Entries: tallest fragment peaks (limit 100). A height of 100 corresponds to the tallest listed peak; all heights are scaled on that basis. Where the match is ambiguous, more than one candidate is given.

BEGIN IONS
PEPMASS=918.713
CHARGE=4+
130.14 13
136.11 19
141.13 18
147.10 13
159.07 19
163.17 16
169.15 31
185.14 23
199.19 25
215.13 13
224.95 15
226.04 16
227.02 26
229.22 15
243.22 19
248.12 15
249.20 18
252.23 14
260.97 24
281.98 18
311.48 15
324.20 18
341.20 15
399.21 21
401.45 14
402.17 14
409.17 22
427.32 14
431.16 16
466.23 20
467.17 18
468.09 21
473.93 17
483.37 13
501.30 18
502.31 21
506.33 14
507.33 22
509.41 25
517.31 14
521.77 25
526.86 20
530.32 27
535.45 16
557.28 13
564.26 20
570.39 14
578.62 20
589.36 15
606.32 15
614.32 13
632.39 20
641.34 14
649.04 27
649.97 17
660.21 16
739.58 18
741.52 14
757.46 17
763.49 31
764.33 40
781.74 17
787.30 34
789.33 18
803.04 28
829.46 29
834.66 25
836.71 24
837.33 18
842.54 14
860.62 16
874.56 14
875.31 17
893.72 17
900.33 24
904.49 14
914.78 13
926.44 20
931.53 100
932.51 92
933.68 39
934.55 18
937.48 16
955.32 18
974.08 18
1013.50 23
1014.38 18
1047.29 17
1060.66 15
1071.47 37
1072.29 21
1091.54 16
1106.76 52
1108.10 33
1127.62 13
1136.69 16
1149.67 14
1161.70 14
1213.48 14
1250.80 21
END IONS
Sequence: ERDEEQPELSTVEELIKDAIVSTQPAMMVNLR at M+1 [80%]; else ERDEEQPELSTVEELIKDAIVSTQ(+0.98)PAMMVNLR [5%]; else anything else [15%]
Source protein: C2CD2-like (C2cd2l, F7EUW3)
Species: Rattus norvegicus
Precursor neutral mass: 3670.823 Da (M+1 peak)
Assigned peaks (first sequence): y4-H2O at 483.37, y4 at 501.30, a4 at 502.31, b8++ at 507.33, b4 at 530.32, y5 at 632.39, b5-H2O at 641.34, y6 at 763.49, b6 at 787.30, y7 at 834.66, y8 at 931.53, b8 at 1013.50, b8 iso1 at 1014.38, b18++ at 1071.47, b19++ at 1106.76

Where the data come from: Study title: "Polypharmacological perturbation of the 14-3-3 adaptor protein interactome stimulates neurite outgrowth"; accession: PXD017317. Biological source: Rattus norvegicus. Sample conditions: material: cortical neuron lysate; time: 7 days in vitro; extract: GST-14-3-3 epsilon pull-down. The digesting enzyme was trypsin. Source instrument: Orbitrap Fusion. The fragment scans are low resolution (about ±0.5 m/z).